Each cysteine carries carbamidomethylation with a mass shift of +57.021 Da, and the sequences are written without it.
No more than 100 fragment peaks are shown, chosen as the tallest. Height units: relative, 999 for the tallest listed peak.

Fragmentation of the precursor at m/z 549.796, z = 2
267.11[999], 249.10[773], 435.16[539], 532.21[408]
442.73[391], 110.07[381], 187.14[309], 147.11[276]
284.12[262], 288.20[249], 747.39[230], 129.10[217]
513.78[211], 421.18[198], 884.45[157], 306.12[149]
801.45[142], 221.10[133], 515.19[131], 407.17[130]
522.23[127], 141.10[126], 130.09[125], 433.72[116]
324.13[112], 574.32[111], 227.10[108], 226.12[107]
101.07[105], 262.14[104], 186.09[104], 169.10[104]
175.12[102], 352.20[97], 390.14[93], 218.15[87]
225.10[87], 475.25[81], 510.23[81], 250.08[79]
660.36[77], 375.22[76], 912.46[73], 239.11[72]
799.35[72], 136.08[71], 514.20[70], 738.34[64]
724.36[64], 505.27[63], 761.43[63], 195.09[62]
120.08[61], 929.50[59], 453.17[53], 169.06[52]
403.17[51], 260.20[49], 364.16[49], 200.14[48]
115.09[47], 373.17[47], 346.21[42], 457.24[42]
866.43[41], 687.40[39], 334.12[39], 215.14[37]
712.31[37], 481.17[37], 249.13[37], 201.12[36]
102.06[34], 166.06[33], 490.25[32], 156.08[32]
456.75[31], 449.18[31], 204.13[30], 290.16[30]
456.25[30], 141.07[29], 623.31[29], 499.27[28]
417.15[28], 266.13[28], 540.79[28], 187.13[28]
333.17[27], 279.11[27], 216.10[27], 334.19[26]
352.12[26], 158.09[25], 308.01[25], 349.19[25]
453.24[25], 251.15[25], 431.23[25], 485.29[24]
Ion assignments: 147.11 = y1 +K, 262.14 = y2 +D, 375.22 = y3 +I, 490.25 = y4 +D, 660.36 = y6 +GL, 747.39 = y7 +S, 884.45 = y8 +H, 442.73 = y8++, 499.27 = y9++ +I, 215.14 = b2 +TI, 352.20 = b3 +H, 724.36 = b7, 129.10 = y1-H2O, 130.09 = y1-NH3, 866.43 = y8-H2O, 433.72 = y8-H2O++, 334.19 = b3-H2O, 187.14 = a2, 540.79 = precursor-H2O++, 373.17 = SGLD internal, 110.07 = Imm-H
Peptide: TIHSGLDIDK
Reliability: secure
PTMs: none
Elemental formula: C47H79N13O17
Intensity explained: 26%
Cleavages seen: 8 of 9
Stretches of unproven order: G5-L6

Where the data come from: enzyme=trypsin. Fragmentation | HCD.